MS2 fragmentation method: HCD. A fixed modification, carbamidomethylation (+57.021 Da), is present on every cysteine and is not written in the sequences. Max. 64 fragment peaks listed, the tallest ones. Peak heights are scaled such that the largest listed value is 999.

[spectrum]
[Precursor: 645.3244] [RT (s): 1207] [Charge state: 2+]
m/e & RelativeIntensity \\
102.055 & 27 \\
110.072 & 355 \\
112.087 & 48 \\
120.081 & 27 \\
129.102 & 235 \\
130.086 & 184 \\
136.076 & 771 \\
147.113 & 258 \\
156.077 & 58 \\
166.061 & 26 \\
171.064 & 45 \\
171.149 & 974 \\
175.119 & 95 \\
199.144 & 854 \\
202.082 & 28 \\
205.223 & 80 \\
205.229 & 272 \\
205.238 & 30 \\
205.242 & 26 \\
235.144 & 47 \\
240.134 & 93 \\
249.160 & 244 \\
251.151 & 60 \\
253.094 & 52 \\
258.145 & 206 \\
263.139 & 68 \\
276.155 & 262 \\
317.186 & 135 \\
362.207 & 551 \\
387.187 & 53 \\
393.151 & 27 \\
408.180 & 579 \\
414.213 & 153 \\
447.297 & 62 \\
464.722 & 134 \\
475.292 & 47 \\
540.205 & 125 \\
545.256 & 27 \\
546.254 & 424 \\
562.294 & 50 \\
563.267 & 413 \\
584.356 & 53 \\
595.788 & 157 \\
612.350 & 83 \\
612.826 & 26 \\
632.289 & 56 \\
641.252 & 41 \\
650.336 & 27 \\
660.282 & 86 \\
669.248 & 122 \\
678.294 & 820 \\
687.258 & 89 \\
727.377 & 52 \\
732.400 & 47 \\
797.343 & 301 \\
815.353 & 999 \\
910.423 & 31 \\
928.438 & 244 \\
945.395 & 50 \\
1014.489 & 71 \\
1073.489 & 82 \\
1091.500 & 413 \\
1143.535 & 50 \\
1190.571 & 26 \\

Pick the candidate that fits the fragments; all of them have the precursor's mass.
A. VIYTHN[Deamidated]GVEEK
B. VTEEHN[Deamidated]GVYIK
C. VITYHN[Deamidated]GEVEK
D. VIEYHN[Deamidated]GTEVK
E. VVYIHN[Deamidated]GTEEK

Option: E; peptide: VVYIHN[Deamidated]GTEEK. b and y ion matches: 6 for A, 5 for B, 6 for C, 4 for D and 19 for E.

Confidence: 99%
Ions assigned: immonium E (102.055) | immonium H (110.072) | y1-H2O (129.102) | y1-NH3 (130.086) | immonium Y (136.076) | y1 (147.113) | a2 (171.149) | b2 (199.144) | internal VY-CO (235.144) | internal IH (251.151) | internal HN[Deamidated] (253.094) | y2-H2O (258.145) | internal VY (263.139) | y2 (276.155) | b3 (362.207) | y3-H2O (387.187) | y7++ (408.180) | internal YIH (414.213) | a4 (447.297) | y8++ (464.722) | b4 (475.292) | y5-H2O (545.256) | y9++ (546.254) | y5 (563.267) | a5 (584.356) | y10++ (595.788) | b5 (612.350) | y6-H2O (660.282) | y6 (678.294) | b6 (727.377) | y7-H2O (797.343) | y7 (815.353) | y8-H2O (910.423) | y8 (928.438) | b9 (1014.489) | y9-H2O (1073.489) | y9 (1091.500) | b10 (1143.535) | y10 (1190.571)